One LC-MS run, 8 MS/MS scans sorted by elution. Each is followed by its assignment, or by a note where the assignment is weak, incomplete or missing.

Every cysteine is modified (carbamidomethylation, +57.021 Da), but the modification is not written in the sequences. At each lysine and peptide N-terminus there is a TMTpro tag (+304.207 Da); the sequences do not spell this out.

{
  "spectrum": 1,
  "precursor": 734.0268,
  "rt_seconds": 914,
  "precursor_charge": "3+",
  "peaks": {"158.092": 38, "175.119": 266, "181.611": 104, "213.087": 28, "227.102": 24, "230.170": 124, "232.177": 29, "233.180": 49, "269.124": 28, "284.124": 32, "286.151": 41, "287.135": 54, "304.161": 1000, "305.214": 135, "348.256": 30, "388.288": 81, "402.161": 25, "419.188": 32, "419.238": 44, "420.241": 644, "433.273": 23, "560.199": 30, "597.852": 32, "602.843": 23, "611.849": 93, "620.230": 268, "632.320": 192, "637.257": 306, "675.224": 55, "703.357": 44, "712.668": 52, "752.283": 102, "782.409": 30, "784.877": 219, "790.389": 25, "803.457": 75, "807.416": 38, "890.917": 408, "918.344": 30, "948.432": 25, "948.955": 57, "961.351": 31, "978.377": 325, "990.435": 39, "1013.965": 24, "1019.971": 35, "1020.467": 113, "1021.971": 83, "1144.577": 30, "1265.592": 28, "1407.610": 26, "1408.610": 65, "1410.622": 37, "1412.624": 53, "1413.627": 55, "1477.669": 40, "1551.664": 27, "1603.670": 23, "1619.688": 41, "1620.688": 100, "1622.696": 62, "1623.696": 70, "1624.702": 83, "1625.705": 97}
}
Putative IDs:
* DPDASKPEDW(diox)DER: 90%
Order taken from the database: P2-D3, P7-E8
Annotation:
y1-17 158.092
y1 175.119
int. PD 213.087
int. PE 227.102
int. PDA 284.124
y2-18 286.151
y2-17 287.135
y2 304.161
tag ion 305.214
y3-17 402.161
y3 419.188
b1 420.241
int. PEDW(diox) 560.199
b6-18^2 602.843
b6^2 611.849
y4-17 620.230
b3 632.320
y4 637.257
int. PEDW(diox)D 675.224
b4 703.357
y5 752.283
b9^2 782.409
y10^2 784.877
b5 790.389
int. PDASK 803.457
y12^2 890.917
b11^2 948.955
y7-17 961.351
y7 978.377

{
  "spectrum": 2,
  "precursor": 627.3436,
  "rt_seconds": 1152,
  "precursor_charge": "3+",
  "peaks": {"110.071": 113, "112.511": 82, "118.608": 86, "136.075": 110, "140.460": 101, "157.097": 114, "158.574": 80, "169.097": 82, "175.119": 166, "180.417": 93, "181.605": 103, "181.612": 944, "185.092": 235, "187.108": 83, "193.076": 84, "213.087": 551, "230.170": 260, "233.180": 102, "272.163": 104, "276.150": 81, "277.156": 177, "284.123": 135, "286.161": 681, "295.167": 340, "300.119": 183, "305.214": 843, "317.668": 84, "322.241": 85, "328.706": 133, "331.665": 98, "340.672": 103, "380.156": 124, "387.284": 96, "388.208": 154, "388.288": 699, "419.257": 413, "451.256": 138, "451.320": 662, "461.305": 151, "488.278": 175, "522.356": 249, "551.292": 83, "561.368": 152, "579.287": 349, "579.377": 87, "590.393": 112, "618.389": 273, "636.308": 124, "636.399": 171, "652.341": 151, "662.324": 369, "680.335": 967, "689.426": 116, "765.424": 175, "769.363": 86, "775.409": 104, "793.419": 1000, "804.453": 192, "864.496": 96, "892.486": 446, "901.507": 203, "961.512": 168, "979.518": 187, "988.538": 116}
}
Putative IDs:
* NCTIVSPD(-h2o)AGGAK: 75%
Annotation:
int. SP-28 157.097
int. VS-18 169.097
int. SP 185.092
int. VS 187.108
tag ion 305.214
int. PD(-h2o)AGG 380.156
b1 419.257
y7^2 451.256
y1 451.320
y2 522.356
a2 551.292
y3-18 561.368
b2 579.287
y3 579.377
y4-18 618.389
y4 636.399
a3 652.341
b3-18 662.324
b3 680.335
a4 765.424
b4-18 775.409
b4 793.419
y6 804.453
a5 864.496
b5 892.486
y7 901.507
b6-18 961.512
b6 979.518
y8 988.538

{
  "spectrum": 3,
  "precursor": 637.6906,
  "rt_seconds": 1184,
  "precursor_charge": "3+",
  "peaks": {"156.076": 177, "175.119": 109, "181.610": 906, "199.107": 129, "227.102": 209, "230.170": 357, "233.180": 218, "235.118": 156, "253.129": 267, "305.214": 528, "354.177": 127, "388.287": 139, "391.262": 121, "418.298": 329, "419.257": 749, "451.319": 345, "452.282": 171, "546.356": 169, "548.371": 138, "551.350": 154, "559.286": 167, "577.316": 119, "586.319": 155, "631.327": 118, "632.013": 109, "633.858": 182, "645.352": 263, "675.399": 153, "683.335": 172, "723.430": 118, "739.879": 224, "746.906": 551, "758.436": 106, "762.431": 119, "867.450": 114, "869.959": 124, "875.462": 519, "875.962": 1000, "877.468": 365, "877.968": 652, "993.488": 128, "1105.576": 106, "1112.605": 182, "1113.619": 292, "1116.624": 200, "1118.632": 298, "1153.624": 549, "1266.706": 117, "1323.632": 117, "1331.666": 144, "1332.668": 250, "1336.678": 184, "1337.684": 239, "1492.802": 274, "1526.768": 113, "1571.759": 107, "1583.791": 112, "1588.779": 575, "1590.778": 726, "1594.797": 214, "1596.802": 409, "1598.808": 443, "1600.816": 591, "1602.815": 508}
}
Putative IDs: unidentified

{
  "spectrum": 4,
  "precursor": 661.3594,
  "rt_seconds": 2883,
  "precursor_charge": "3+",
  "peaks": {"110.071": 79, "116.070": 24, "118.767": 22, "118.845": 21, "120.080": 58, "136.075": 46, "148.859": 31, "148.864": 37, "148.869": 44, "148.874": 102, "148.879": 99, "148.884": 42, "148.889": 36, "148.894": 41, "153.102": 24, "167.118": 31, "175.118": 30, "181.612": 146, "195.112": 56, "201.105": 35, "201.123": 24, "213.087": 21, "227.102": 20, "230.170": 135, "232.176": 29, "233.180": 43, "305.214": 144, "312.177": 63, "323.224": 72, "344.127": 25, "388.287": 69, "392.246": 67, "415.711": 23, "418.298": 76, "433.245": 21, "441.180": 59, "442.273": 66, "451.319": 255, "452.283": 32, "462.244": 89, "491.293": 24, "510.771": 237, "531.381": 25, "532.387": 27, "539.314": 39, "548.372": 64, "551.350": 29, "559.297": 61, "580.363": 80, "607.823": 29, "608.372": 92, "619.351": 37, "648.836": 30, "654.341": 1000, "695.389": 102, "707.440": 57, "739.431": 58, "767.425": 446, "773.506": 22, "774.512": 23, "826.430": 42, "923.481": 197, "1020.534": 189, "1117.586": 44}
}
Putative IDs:
* SFDIPPPPMDEK via the M+1 peak: 99%
Order taken from the database: none
Annotation:
imm F 120.080
int. PP-28 167.118
int. PP 195.112
tag ion 305.214
int. PMD 344.127
b1 392.246
int. PPMD 441.180
y1 451.319
y5^2 462.244
y6^2 510.771
b2 539.314
y7^2 559.297
y2 580.363
y8^2 607.823
b3 654.341
y3 695.389
a4 739.431
b4 767.425
y4 826.430
y5 923.481
y6 1020.534
y7 1117.586

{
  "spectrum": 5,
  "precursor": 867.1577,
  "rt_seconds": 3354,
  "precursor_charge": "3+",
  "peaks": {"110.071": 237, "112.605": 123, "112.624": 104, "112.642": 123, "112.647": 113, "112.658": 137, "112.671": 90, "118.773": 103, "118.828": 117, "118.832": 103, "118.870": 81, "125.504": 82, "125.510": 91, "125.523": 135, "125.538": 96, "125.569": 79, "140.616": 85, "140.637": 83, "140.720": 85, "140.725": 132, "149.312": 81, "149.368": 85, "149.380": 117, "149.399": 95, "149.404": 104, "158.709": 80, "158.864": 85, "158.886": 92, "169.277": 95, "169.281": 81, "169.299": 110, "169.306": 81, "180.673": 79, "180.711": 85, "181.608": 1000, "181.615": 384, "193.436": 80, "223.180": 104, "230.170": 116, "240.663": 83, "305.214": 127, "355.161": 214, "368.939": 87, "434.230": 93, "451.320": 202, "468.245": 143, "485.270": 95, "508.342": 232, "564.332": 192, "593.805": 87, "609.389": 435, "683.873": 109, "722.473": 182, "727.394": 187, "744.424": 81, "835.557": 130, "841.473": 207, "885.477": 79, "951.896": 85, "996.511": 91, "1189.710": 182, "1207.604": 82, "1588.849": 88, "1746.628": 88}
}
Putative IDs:
* TGTYRQ(deam)LFHPEQLITGK via the M+1 peak: 85%
Order taken from the database: T1-T3, R5-H9, P10-Q12
Annotation:
imm H 110.071
tag ion 305.214
int. PEQ 355.161
y1 451.320
int. PEQL 468.245
y2 508.342
b3 564.332
y3 609.389
y4 722.473
b4 727.394
y5 835.557
y8 1189.710

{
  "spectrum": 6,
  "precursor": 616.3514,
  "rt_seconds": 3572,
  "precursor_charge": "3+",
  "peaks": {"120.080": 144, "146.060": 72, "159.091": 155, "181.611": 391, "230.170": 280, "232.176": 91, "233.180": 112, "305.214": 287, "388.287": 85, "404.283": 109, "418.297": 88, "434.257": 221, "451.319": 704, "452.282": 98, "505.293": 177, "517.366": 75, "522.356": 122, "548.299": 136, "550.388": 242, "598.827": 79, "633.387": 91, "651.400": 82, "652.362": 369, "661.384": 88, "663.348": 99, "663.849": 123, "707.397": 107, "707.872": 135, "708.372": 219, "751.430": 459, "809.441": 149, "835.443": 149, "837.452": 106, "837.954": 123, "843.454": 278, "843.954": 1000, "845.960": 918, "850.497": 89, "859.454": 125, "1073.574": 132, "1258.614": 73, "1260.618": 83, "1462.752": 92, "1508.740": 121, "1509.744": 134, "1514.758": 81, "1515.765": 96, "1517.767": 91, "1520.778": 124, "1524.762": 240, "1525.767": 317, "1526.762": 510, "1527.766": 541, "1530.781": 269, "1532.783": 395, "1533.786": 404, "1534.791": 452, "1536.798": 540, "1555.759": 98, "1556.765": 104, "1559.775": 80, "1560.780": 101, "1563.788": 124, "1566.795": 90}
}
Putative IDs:
* ENLISALEEAK, carrying a sodium ion in place of a proton (+21.982 Da) at an undetermined site: 40%
Annotation:
tag ion 305.214
b1 434.257
y1 451.319
y2 522.356
b2 548.299
a3 633.387
y3 651.400
b3 661.384
y10^2 707.397
y7 1073.574

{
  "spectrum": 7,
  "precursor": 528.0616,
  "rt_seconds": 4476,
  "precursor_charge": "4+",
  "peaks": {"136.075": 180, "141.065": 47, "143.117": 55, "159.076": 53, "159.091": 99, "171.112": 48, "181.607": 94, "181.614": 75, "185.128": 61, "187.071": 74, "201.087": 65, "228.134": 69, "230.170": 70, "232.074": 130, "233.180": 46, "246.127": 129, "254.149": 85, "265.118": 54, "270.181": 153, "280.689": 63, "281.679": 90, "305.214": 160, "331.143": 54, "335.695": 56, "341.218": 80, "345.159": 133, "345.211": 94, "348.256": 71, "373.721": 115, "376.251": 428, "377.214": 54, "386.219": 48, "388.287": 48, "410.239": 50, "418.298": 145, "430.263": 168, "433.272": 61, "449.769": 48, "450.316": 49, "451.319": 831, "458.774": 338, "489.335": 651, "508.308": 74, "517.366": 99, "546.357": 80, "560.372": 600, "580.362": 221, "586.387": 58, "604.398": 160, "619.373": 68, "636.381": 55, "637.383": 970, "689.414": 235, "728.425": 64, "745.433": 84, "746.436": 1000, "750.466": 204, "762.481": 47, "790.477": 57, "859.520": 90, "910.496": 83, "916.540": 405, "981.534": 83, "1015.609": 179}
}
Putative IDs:
* ALAEGLGVIACIGEK: 99%
Order taken from the database: none
Annotation:
int. GL-28 143.117
int. EG-28 159.076
int. GL 171.112
int. LA 185.128
int. EG 187.071
int. AE 201.087
int. GLG 228.134
int. AC 232.074
int. LGV 270.181
y2-18^2 281.679
tag ion 305.214
int. CIG 331.143
int. GVIA 341.218
int. IAC 345.159
a1 348.256
b1 376.251
y1 451.319
b2 489.335
b3 560.372
y2 580.362
y3-18 619.373
y3 637.383
b4 689.414
b5-18 728.425
b5 746.436
y4 750.466
b6 859.520
y5 910.496
b7 916.540
y6 981.534
b8 1015.609

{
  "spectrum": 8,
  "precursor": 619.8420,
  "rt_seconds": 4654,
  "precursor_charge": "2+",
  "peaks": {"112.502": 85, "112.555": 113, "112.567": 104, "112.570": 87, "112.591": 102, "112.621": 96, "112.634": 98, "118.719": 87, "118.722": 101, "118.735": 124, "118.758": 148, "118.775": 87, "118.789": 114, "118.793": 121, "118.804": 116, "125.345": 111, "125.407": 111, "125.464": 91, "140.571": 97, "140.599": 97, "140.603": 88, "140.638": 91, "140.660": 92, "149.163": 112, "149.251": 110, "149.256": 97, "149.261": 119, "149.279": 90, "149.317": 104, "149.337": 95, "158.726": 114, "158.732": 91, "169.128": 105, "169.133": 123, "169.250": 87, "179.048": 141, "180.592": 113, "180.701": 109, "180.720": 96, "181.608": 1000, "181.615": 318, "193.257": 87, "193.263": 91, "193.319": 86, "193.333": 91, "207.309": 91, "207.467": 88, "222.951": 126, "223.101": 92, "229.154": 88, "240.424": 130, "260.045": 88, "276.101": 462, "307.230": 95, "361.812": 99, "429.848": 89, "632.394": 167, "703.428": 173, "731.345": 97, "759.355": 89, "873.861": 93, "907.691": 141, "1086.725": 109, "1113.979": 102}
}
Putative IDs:
* VLDALFPC: 60%
Annotation:
y1 179.048
y2 276.101
b3 632.394
b4 703.428

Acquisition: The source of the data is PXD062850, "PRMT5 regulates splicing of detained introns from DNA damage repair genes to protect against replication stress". The sample is from Homo sapiens. Recorded for this sample: material: Merkel cell carcinoma cells. The proteins had been digested by trypsin. Mass spectrometer Orbitrap Eclipse, fragmentation HCD.